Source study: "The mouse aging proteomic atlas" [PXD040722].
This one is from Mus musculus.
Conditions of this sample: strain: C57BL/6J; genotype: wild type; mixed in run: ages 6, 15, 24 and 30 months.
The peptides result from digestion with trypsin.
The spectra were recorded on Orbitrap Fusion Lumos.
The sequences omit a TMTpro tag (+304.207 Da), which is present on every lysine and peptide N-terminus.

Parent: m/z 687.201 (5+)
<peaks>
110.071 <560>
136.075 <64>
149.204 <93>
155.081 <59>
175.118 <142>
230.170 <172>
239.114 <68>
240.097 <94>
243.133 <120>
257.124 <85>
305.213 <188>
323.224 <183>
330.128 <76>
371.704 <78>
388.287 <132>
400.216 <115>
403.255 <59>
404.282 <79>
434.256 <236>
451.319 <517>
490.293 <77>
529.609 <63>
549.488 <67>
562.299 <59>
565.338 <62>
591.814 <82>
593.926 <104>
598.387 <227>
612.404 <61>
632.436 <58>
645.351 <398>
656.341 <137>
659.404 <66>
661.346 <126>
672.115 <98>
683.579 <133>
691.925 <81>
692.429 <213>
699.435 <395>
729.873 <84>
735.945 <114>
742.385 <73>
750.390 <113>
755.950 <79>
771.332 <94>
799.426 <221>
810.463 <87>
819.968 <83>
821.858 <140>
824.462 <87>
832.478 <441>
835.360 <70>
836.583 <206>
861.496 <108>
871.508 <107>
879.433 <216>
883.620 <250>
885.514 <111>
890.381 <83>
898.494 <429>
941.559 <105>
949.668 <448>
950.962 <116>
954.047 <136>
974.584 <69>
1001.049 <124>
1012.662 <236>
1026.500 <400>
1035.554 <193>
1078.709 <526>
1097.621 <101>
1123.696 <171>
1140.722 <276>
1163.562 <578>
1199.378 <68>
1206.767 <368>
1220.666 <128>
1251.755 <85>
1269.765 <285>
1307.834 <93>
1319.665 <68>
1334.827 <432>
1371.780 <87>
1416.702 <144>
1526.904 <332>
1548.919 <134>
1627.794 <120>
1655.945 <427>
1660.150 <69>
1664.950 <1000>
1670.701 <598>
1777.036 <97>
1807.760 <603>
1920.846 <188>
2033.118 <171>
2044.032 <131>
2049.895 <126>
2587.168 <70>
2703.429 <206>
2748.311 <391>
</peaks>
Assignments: 451.32 y1; 883.62 y2; 1012.66 y3; 1140.72 y4; 1269.77 y5; 691.93 y6^2+; 1526.90 y8; 1655.95 y9; 404.28 b1; 836.58 b2; 949.67 b3; 1078.71 b4; 1206.77 b5; 1334.83 b6; 1548.92 b8; 832.48 b9^2+; 1777.04 b10; 1123.70 y4-NH3; 1251.76 y5-H2O; 819.97 y9-NH3^2+; 659.40 b6-NH3^2+; 2033.12 b13-NH3; 330.13 int VDD; 305.21 tag ion
Peptide candidates:
  VKLEQQVDDLEGSLEQEKK (high)
Formula: C126[13C]28H259N29[15N]8O48 | Cleavages seen: 16 of 18 | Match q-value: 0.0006 | Measured neutral mass: 3430.969 Da | Stretches of unproven order: V7-D8, G12-S13